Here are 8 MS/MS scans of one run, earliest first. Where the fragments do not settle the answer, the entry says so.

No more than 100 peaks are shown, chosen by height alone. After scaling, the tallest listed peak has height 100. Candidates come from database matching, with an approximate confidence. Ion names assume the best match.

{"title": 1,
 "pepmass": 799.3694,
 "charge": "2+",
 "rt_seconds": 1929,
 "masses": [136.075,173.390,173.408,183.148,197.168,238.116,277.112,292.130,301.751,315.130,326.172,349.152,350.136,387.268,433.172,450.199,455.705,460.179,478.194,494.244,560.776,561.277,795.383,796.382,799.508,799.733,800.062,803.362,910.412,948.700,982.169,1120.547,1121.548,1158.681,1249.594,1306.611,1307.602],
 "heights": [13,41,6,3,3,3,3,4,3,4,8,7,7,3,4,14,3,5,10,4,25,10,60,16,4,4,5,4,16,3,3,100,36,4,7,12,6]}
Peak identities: imm. Y 136.075; b3 292.130; int PID 326.172; b4 349.152; int YGE 350.136; a5 450.199; y8^2+ 455.705; b5-H2O 460.179; b5 478.194; y4 494.244; y10^2+ 560.776; y10^2+ iso1 561.277; y7 795.383; y7 iso1 796.382; b8 803.362; y8 910.412; y10 1120.547; y10 iso1 1121.548; y11 1249.594; y12 1306.611
Proposed peptide: GAYGEPIDPGFSTMR - highly likely, 90%
Molecular formula: C70H104N18O23S
Error: +0.0 ppm
Matched intensity: 78%
Cleavages seen: 6 of 14
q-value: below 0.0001
Source protein: Protease 2 (ptrB, A0A0D8FYJ7)
Organism: Ferrimicrobium acidiphilum
Observed mass: 1596.724 Da
Cleavage: one end was not made by the enzyme

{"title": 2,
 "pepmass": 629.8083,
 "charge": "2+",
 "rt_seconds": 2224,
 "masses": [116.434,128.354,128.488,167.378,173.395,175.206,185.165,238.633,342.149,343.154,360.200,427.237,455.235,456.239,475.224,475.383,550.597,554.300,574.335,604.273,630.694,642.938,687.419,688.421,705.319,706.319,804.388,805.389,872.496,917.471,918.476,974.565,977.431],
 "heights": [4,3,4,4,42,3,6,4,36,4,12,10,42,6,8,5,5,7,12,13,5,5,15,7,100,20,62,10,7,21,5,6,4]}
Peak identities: b3 342.149; b3 iso1 343.154; y3 360.200; a4 427.237; b4 455.235; b4 iso1 456.239; y4 475.224; b5 554.300; y5 604.273; y6 705.319; y6 iso1 706.319; y7 804.388; y7 iso1 805.389; y8 917.471; y8 iso1 918.476
Proposed peptide: C(+39.99)VVLVTEDGQR - more likely than not, 70% or other - less likely, 30%
Observed mass: 1257.602 Da

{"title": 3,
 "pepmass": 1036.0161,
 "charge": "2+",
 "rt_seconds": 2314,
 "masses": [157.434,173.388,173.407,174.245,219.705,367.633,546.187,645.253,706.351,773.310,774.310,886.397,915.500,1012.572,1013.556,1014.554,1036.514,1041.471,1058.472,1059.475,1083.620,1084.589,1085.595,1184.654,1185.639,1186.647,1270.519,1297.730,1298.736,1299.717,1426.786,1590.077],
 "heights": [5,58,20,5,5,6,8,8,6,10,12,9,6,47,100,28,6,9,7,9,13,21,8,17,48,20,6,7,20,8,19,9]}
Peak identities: int DEDW 546.187; b5 645.253; b6 773.310; b7 886.397; y9 1013.556; y9 iso1 1014.554; b9 1058.472; y10 1084.589; y10 iso1 1085.595; y11 1185.639; y11 iso1 1186.647; y12 1298.736; y13 1426.786
Proposed peptide: VDEDWQITAPPN(+0.98)TLTELK - more likely than not, 70% or other - less likely, 30%
Observed mass: 2070.018 Da

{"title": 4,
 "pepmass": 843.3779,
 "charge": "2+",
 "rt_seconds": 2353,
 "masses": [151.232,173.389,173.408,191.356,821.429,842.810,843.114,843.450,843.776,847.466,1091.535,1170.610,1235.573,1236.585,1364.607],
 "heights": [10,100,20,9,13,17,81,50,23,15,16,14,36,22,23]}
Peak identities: y6 847.466; y8 1091.535; y10 1235.573; y10 iso1 1236.585; y11 1364.607
Proposed peptide: TGYEGSQ(+0.98)DWEMILR - more likely than not, 80% or other - less likely, 20%
Observed mass: 1684.741 Da

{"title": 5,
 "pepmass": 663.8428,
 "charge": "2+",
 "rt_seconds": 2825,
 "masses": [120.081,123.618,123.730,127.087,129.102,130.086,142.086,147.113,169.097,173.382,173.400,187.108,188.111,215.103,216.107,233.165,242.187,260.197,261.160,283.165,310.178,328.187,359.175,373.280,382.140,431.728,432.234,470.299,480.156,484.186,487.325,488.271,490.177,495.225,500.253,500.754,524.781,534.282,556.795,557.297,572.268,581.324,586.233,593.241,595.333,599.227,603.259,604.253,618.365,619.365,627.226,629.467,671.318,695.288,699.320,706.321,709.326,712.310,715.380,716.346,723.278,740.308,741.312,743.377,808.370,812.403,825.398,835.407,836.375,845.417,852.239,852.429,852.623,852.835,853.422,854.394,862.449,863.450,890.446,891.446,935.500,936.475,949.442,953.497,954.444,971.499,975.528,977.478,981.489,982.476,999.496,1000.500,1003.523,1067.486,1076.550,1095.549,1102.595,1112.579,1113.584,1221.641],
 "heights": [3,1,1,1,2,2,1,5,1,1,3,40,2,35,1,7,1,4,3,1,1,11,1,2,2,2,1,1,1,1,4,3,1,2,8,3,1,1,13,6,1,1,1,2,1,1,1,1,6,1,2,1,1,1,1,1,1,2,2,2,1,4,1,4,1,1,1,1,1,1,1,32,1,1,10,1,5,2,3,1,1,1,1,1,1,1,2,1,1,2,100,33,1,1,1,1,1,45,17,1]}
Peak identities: imm. F 120.081; y1-H2O 129.102; y1-NH3 130.086; y1 147.113; a2 187.108; a2 iso1 188.111; b2 215.103; b2 iso1 216.107; int IF-CO 233.165; y2-H2O 242.187; y2 260.197; int IF 261.160; b3-H2O 310.178; b3 328.187; y3 373.280; y4-NH3 470.299; int W(+31.99)M(+15.99)N 480.156; y4 487.325; y7^2+ 500.253; y7^2+ iso1 500.754; y8^2+ 556.795; y8^2+ iso1 557.297; int W(+31.99)M(+15.99)NL 593.241; int FW(+31.99)M(+15.99)N 627.226; y6-NH3 835.407; y6 852.429; y7-CH4SO 935.500; y7-NH3 982.476; y7 999.496; y7 iso1 1000.500; b8 1067.486; y8-NH3 1095.549; y8 1112.579; y8 iso1 1113.584
Proposed peptide: DVIFW(+31.99)M(+15.99)NLLK - highly likely, 90%
Molecular formula: C62H95N13O17S
Error: +1.6 ppm
Matched intensity: 80%
Cleavages seen: 7 of 9
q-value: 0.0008
Observed mass: 1325.671 Da

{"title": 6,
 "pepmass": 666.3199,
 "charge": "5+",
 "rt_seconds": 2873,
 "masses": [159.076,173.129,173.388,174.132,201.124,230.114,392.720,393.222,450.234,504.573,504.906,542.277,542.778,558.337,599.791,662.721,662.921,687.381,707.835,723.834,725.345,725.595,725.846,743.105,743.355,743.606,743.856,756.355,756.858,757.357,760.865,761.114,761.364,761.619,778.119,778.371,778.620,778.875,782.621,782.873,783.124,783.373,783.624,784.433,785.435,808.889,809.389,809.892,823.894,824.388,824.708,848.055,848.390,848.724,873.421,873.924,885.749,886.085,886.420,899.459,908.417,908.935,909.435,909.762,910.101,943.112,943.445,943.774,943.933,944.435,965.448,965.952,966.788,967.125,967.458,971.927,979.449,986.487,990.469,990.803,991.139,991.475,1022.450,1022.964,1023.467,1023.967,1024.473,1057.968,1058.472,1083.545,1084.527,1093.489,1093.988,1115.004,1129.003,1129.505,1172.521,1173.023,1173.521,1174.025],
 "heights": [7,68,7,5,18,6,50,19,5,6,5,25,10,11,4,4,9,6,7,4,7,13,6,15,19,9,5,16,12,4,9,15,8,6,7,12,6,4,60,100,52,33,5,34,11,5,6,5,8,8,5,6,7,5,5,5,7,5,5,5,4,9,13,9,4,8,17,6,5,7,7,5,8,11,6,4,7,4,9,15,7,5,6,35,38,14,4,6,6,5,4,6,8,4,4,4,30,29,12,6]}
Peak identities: int SA 159.076; a2 173.129; a2 iso1 174.132; b2 201.124; int SAA 230.114; y7^2+ 392.720; y7^2+ iso1 393.222; y8^2+ 450.234; y14^3+ 504.573; y14^3+ iso1 504.906; y10^2+ 542.277; y10^2+ iso1 542.778; y5 558.337; y11^2+ 599.791; parent-H2O^5+ 662.721; parent-NH3^5+ 662.921; y6 687.381; y13^2+ 707.835; y14^2+ 756.355; y14^2+ iso1 756.858; y14^2+ iso2 757.357; y15-H2O^2+ 782.873; y15-H2O^2+ iso1 783.373; y7 784.433; y7 iso1 785.435; y24^3+ 848.055; y24^3+ iso1 848.390; y24^3+ iso2 848.724; y25^3+ 885.749; y25^3+ iso1 886.085; y25^3+ iso2 886.420; y8 899.459; y26^3+ 909.435; y26^3+ iso1 909.762; y26^3+ iso2 910.101; y27^3+ 943.112; y27^3+ iso1 943.445; y27^3+ iso2 943.774; y28^3+ 966.788; y28^3+ iso1 967.125; y28^3+ iso2 967.458; y9 986.487; y29^3+ 990.469; y29^3+ iso1 990.803; y29^3+ iso2 991.139; y29^3+ iso3 991.475; y10 1083.545
Proposed peptide: SLSAAATAIAAFVGFTEVAPTDDPSDPEGTKPR, carrying a calcium ion in place of two protons (+37.947 Da) at an undetermined site - highly likely, 90%
Source protein: Phage tail sheath protein (FEAC_28460, A0A0D8FR14)
Organism: Ferrimicrobium acidiphilum
Observed mass: 3326.563 Da

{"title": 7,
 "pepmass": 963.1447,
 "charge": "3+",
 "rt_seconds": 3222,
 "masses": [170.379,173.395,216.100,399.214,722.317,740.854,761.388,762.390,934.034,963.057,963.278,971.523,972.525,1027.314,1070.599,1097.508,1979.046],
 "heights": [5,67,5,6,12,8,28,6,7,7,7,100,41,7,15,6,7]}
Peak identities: b6 722.317; y6 761.388; y6 iso1 762.390; y8 971.523; y8 iso1 972.525; y9 1070.599
Proposed peptide: SYSPTWFTYNELSQLVPLPLAW(+31.99)DK - less likely, 35% or other - more likely than not, 65%
Observed mass: 2886.412 Da

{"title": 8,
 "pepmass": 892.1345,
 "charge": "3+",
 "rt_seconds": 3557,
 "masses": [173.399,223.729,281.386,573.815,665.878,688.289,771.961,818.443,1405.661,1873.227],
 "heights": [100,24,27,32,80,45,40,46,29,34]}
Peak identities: b10^2+ 573.815; b12^2+ 665.878; y7 688.289; b14^2+ 771.961
Proposed peptide: DVVQNHLLQVLALVLMEAPSQAGDN - about even, 60% or other - about even, 40%
Observed mass: 2673.382 Da

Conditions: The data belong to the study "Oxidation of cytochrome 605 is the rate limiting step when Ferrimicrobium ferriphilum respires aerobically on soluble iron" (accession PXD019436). Sample: Ferrimicrobium acidiphilum DSM 19497. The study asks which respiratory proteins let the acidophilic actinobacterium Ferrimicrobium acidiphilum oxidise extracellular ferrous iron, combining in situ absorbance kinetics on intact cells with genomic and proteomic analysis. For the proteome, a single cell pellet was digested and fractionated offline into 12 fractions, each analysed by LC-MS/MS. Experimental condition: run type: fraction series; strain: DSM 19497; material: cells; fraction: basic reverse phase fraction 07. Enzyme: trypsin. These are HCD spectra acquired on Orbitrap Fusion.